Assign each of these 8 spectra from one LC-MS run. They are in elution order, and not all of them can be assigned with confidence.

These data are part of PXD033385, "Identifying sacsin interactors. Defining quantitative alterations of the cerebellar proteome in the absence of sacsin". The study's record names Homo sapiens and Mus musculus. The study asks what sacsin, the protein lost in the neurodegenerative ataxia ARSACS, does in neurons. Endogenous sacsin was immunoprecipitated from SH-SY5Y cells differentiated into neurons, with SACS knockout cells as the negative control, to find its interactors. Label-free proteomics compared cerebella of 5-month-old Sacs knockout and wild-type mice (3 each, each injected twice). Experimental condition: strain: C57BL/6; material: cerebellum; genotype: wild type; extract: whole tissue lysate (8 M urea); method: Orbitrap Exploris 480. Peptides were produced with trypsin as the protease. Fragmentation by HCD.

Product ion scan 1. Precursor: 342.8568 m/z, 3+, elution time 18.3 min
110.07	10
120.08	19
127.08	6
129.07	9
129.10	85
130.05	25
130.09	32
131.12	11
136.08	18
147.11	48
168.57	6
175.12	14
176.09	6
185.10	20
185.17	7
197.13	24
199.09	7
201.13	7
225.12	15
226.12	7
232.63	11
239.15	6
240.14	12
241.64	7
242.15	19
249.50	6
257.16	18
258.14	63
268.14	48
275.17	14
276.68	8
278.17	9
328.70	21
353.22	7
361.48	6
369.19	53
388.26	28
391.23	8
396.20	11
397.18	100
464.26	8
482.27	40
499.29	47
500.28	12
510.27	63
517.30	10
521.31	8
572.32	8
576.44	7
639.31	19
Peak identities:
y1 147.11
y2 275.17
y3 388.26
y4 517.30
b2 268.14
b3 397.18
b3^2 199.09
b4 510.27
b5 639.31
y1-18 129.10
y1-17 130.09
y2-18 257.16
y2-17 258.14
y4-18 499.29
a3 369.19
a4 482.27
internal LQ 242.15
Possible peptides:
#1 (-18.01)-ERELELQK, 50%

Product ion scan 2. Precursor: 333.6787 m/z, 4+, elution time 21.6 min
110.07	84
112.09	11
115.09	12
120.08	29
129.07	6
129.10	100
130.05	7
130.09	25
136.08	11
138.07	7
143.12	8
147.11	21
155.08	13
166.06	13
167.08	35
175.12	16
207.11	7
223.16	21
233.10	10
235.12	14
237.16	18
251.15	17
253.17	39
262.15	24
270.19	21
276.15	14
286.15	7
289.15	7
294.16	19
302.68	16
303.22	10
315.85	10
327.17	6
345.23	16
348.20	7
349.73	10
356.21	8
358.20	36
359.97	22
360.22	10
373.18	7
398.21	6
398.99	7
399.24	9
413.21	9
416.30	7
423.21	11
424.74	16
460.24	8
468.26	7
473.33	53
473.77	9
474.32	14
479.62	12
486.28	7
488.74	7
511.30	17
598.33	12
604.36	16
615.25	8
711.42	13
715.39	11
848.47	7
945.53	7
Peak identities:
y1 147.11
y2 303.22
y3 416.30
y4 473.33
y4^2 237.16
y5 604.36
y5^2 302.68
y6 715.39
y6^2 358.20
b2 270.19
b4 486.28
y1-18 129.10
y1-17 130.09
b2-17 253.17
b4-18 468.26
b4-17^2 235.12
internal RSE 373.18
imm. R-17 112.09
Possible peptides:
#1 LRSEME(-18.01)MGLRK, 75%
#2 LRS(-18.01)EMEMGLRK, 10%
#3 LRSE(-18.01)MEMGLRK, 5%
Localization is not certain.
Species: Mus musculus

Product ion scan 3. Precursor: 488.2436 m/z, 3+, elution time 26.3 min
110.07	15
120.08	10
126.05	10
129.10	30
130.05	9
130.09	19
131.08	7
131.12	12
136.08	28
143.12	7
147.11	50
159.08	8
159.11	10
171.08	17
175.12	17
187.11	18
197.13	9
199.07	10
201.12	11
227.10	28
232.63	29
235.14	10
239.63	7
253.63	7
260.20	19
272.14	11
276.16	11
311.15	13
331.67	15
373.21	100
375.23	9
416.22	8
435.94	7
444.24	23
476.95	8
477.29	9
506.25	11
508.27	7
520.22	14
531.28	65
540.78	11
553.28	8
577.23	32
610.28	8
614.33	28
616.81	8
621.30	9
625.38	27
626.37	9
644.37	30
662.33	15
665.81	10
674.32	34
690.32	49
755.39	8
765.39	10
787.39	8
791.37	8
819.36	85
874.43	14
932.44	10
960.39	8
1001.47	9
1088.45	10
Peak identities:
y1 147.11
y2 276.16
y3 373.21
y3^2 187.11
y4 444.24
y5 531.28
y6 644.37
y10^2 540.78
y12^3 416.22
b5 520.22
b6 577.23
b7 690.32
b8 819.36
b9 932.44
y1-18 129.10
y1-17 130.09
y7-18 755.39
b2-18 199.07
b10-18 1001.47
a7 662.33
a8 791.37
internal SA-28 131.08
internal SA 159.08
internal LS 201.12
internal PE 227.10
imm. H 110.07
Possible peptides:
#1 ESPS(-18.01)HGLELSAPEK, 30%
#2 ES(-18.01)PSHGLELSAPEK, 30%
#3 E(-18.01)SPSHGLELSAPEK, 15%
#4 ESPSHGLE(-18.01)LSAPEK, 10%
Localization is not certain.
Species: Mus musculus

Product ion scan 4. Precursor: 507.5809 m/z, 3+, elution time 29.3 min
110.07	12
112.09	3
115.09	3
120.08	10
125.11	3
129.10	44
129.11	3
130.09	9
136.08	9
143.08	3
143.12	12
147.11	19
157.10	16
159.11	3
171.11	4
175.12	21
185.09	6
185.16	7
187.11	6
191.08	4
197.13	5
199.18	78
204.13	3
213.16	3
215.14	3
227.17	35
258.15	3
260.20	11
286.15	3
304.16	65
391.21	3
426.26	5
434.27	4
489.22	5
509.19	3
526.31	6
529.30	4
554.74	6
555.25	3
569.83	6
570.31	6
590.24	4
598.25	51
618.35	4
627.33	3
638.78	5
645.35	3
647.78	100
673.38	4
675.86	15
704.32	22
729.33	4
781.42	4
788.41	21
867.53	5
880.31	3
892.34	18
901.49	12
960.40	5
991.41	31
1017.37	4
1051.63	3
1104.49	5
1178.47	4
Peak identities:
y1 175.12
y2 304.16
y8^2 489.22
y9^2 554.74
y10^2 598.25
y11^2 647.78
y12^2 704.32
b2 227.17
y2-18 286.15
y6-17 729.33
y8-17 960.40
y10-17 1178.47
y11-18^2 638.78
a2 199.18
internal VS-28 159.11
internal LV-28 185.16
internal VS 187.11
internal LV 213.16
imm. R-17 112.09
imm. R 129.11
Possible peptides:
#1 LLVSMCQGNRDER, 99%
Precursor mass error: -1.7 ppm
Matched intensity: 54%
Species: Mus musculus
Stretches of unproven order: C6-D11

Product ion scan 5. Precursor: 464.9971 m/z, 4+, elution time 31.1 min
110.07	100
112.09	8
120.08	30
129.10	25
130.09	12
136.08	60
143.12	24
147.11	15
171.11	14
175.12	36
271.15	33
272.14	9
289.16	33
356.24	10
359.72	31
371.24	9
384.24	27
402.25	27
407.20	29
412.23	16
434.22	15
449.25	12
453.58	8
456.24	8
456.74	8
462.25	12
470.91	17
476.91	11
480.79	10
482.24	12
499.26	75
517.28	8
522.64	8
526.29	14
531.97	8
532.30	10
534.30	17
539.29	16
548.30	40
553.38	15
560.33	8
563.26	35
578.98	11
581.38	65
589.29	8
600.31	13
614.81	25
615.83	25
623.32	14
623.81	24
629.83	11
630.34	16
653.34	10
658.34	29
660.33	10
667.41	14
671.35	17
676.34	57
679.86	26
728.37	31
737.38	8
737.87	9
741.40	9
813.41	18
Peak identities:
y1 175.12
y2 289.16
y3 402.25
y10^2 623.32
y11^2 679.86
y11^3 453.58
y12^2 737.38
b2 271.15
b3 384.24
b4 499.26
b7^2 449.25
b9^2 548.30
b10^2 629.83
b11^2 671.35
b12^2 728.37
y2-17 272.14
y10-17^2 614.81
b4-17 482.24
b9-18^2 539.29
a3 356.24
internal NLDI 456.24
imm. R-17 112.09
imm. Y 136.08
y12^2 iso1 737.87
Possible peptides:
#1 RNLDIERPTYT(-18.01)NLNR, 65%
#2 RNLDIERPT(-18.01)YTNLNR, 25%
Localization is not certain.

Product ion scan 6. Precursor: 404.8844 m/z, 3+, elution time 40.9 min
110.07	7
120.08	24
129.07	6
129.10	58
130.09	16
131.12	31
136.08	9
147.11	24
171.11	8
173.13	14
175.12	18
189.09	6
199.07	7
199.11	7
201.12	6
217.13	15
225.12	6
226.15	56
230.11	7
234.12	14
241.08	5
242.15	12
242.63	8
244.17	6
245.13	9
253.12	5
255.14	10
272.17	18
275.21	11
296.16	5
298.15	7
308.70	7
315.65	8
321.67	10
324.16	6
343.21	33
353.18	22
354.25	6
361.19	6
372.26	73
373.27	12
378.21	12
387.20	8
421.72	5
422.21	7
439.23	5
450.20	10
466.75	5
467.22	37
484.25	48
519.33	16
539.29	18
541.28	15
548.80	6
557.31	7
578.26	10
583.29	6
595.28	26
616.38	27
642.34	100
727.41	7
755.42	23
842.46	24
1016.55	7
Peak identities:
y1 175.12
y2 272.17
y3 343.21
y6 642.34
y6^2 321.67
y7 755.42
y7^2 378.21
y8 842.46
y8^2 421.72
b2 242.15
y2-17 255.14
y10-18^2 541.28
b2-17 225.12
b3-18 353.18
Possible peptides:
#1 LQESLMS(-18.01)VAPR, 85%
Precursor mass error: -1.5 ppm
Matched intensity: 29%
Species: Mus musculus
Stretches of unproven order: L1-Q2, M6-V8

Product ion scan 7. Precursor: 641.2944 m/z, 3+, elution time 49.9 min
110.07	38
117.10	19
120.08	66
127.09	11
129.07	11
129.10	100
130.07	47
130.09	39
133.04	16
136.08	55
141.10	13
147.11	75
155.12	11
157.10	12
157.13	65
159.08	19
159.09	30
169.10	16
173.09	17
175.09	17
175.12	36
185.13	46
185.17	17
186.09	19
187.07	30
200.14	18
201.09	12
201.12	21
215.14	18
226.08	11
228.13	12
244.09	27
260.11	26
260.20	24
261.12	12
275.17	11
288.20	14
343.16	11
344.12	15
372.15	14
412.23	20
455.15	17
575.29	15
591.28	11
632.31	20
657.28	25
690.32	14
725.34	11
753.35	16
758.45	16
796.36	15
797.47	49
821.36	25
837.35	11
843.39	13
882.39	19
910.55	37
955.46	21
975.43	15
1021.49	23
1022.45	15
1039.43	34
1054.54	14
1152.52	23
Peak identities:
y1 147.11
y2 275.17
y3 412.23
y4 575.29
y5 690.32
y6 821.36
y7 1039.43
y8 1152.52
b2 185.13
b6 657.28
y1-18 129.10
y1-17 130.09
b7-17 753.35
a2 157.13
internal NND 344.12
imm. H 110.07
imm. Y 136.08
imm. W 159.09
Possible peptides:
#1 IAENNDLLW(+31.99)MDYHQK, 90%
Precursor mass error: -3.2 ppm
Matched intensity: 42%
Stretches of unproven order: I1-A2, E3-D6

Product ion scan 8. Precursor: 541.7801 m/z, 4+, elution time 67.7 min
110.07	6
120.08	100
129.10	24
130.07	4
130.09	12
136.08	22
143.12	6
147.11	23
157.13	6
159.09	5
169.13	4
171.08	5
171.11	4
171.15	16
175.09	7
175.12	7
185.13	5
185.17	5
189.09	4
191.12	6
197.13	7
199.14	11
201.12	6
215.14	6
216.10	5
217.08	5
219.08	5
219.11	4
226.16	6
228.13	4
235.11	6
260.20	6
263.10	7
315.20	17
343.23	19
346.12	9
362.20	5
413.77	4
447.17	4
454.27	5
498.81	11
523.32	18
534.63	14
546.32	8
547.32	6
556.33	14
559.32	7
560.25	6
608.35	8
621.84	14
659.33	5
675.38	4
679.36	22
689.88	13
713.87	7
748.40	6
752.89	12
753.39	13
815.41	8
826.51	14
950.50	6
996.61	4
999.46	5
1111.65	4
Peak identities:
y1 147.11
y2 260.20
y7 826.51
y7^2 413.77
y9 996.61
y9^2 498.81
y10 1111.65
y10^2 556.33
y11^2 621.84
y12^2 679.36
y13^2 752.89
b2 215.14
b5 560.25
b6 659.33
y1-18 129.10
y1-17 130.09
y10-18^2 547.32
b2-18 197.13
internal GI-28 143.12
internal TS-18 171.08
internal GI 171.11
internal TS 189.09
internal SE 217.08
internal FD-28 235.11
internal FD 263.10
internal SEE 346.12
internal TSEE 447.17
imm. F 120.08
y13^2 iso1 753.39
Possible peptides:
#1 LTSEEVFDMDGIPRVDVLK with an M+1 precursor, 99%
Matched intensity: 56%
Species: Mus musculus
Stretches of unproven order: L1-T2, S3-E5, G11-I12, P13-V17